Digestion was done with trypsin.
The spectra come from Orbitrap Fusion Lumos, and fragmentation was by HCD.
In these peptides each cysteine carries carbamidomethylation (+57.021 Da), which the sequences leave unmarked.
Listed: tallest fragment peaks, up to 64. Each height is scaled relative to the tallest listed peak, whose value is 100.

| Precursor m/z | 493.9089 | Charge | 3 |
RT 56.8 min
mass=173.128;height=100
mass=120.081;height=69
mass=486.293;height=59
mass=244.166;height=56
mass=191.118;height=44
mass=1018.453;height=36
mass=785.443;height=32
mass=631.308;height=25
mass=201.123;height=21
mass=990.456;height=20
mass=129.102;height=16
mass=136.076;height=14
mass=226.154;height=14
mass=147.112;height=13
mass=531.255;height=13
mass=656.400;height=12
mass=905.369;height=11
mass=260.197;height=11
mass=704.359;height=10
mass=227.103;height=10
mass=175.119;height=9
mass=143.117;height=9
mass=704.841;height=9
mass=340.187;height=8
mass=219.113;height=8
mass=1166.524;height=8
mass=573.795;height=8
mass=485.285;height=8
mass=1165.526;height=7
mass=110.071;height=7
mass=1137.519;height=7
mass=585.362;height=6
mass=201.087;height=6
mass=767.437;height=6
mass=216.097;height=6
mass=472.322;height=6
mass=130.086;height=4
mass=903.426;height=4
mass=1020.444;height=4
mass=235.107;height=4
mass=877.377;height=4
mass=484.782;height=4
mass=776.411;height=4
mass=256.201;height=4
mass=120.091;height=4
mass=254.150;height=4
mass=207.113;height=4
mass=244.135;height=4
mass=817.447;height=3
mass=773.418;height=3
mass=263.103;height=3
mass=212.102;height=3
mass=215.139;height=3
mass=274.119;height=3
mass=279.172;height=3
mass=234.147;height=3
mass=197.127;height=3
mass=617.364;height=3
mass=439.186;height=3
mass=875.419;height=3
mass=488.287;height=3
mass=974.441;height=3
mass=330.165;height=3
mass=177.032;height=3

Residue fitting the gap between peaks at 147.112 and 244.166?
The peaks are 97.054 apart, matching proline (P) with residue mass 97.053.

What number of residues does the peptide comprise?
Its length is 12 residues.

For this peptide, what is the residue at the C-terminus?
Lysine [K].

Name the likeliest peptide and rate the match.
AFDDEERPYLPK
Est. probability: 0.99

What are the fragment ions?
120.081 Imm-F; 244.166 y2; 191.118 a2; 631.308 y10^2; 129.102 y1-H2O; 136.076 Imm-Y; 226.154 y2-H2O; 147.112 y1; 704.841 y11^2; 219.113 b2; 573.795 y9^2; 130.086 y1-NH3; 617.364 y5
Looks chimeric with: SIEAVPELK, charge 2, m/z 493.28; its peaks: 201.123 b2; 260.197 y2; 330.165 b3; 486.293 y4; 585.362 y5; 656.400 y6; 785.443 y7